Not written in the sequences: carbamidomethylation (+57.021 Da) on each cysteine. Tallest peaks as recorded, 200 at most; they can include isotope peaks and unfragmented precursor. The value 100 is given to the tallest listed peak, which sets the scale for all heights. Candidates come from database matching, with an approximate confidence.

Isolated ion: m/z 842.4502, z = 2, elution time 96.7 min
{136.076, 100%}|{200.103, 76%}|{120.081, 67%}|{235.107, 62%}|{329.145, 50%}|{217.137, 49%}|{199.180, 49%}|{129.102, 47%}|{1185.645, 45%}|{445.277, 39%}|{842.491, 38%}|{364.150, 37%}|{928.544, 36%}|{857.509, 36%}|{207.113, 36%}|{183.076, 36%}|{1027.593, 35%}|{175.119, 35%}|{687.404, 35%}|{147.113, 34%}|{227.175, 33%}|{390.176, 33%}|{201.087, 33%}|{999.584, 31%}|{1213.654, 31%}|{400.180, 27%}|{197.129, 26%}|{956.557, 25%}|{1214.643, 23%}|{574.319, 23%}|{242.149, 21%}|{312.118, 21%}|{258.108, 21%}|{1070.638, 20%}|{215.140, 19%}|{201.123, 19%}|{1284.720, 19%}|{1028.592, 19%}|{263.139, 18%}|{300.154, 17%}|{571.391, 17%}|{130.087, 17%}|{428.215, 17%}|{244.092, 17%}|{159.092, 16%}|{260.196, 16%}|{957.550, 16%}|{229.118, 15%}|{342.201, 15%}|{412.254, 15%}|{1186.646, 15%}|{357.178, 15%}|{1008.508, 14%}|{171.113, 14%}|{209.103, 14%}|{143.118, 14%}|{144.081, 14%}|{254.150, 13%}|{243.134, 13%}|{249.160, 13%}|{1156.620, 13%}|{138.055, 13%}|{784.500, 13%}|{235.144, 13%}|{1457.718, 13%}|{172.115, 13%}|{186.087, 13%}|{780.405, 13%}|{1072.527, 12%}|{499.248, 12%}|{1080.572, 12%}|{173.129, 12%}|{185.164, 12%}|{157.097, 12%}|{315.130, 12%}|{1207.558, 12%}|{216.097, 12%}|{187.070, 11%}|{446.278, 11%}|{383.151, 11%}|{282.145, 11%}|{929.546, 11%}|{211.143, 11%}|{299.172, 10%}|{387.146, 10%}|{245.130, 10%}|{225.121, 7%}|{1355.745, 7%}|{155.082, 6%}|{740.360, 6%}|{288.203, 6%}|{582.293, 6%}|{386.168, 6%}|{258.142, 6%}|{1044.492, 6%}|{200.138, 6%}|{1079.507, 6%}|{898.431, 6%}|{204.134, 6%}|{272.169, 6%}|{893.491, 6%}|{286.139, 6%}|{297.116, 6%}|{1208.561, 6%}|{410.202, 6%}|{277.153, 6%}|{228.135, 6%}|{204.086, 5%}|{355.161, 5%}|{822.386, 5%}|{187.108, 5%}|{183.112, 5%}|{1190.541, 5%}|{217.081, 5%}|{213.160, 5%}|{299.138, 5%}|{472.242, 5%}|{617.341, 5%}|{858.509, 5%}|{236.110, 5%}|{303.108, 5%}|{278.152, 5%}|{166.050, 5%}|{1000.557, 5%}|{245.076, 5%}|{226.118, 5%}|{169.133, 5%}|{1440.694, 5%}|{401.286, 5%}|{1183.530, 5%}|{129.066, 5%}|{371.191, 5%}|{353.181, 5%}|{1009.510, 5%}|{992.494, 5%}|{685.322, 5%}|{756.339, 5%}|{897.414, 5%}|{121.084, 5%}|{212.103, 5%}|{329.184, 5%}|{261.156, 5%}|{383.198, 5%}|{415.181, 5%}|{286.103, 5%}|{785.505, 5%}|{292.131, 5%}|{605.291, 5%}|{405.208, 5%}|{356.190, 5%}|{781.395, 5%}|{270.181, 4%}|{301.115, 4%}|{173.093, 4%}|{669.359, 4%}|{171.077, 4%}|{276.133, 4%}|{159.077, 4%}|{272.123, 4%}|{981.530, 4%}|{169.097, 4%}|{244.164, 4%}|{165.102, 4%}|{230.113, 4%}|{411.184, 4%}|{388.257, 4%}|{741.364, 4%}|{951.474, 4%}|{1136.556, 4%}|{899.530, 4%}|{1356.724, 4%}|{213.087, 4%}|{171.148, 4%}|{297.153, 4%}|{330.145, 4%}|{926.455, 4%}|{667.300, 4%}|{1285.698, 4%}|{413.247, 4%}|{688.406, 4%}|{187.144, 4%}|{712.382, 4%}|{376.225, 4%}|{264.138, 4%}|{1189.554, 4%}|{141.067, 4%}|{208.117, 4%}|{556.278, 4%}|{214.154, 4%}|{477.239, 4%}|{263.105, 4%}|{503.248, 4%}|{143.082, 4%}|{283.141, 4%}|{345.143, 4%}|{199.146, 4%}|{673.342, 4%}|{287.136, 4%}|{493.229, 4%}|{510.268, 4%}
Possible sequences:
- AQEAVDAAAGILEGQLK (50%)
- AQEAVDAAAGILEGQIK (50%)
Explained peaks (top candidate): {"147.113": "y1", "260.196": "y2", "388.257": "y3", "445.277": "y4", "574.319": "y5", "687.404": "y6", "857.509": "y8", "928.544": "y9", "999.584": "y10", "1185.645": "y12", "1284.720": "y13", "1355.745": "y14", "200.103": "b2", "329.145": "b3", "400.180": "b4", "499.248": "b5", "685.322": "b7", "129.102": "y1-H2O", "130.087": "y1-NH3", "183.076": "b2-NH3", "312.118": "b3-NH3", "383.151": "b4-NH3", "667.300": "b7-H2O", "242.149": "internal-AGI", "258.108": "internal-DAA", "282.145": "internal-EAV-H2O", "286.139": "internal-AVD", "297.116": "internal-EGQ-H2O", "299.172": "internal-GQL", "300.154": "internal-EAV", "315.130": "internal-EGQ", "357.178": "internal-AVDA", "415.181": "internal-EAVD", "428.215": "internal-QEAV", "330.145": "b3 iso1", "446.278": "y4 iso1", "688.406": "y6 iso1", "858.509": "y8 iso1", "929.546": "y9 iso1", "1186.646": "y12 iso1"}

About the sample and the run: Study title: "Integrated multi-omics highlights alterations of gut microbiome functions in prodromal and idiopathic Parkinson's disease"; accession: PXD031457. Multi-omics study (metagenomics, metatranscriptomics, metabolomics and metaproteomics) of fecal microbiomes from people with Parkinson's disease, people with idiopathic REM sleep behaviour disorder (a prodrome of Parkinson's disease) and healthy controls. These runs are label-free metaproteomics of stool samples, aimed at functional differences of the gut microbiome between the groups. The sample: organism: human gut metagenome; material: feces. The protease used was trypsin. Recorded on Q Exactive HF.